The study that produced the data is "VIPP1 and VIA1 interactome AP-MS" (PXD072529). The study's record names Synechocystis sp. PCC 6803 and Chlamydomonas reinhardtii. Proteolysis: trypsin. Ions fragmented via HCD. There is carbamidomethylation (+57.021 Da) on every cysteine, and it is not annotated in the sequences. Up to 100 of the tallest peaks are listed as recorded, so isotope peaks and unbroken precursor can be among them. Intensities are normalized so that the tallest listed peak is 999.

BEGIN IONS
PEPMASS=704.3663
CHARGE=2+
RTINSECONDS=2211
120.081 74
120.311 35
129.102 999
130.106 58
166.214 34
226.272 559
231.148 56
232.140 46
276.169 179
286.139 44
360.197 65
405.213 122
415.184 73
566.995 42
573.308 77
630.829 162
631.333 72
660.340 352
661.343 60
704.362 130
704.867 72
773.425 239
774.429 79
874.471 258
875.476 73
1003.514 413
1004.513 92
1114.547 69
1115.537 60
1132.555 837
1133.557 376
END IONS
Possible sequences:
* FKEETLSNVQGR [99%]
Mods: none
Elemental formula: C60H98N18O21
Monoisotopic mass: 1406.7154 Da
Mass error: +1.9 ppm
Cleavages seen: 9 of 11
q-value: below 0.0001
Residues the ladder does not order: N8-V9, G11-R12
Fragment matches:
120.08	immonium F
232.14	y2
276.17	b2
360.20	y3
405.21	b3
573.31	y5
630.83	y11++
631.33	y11++ iso1
660.34	y6
661.34	y6 iso1
704.36	prec++
704.87	prec++ iso1
773.43	y7
774.43	y7 iso1
874.47	y8
875.48	y8 iso1
1003.51	y9
1004.51	y9 iso1
1114.55	y10-H2O
1115.54	y10-NH3
1132.56	y10
1133.56	y10 iso1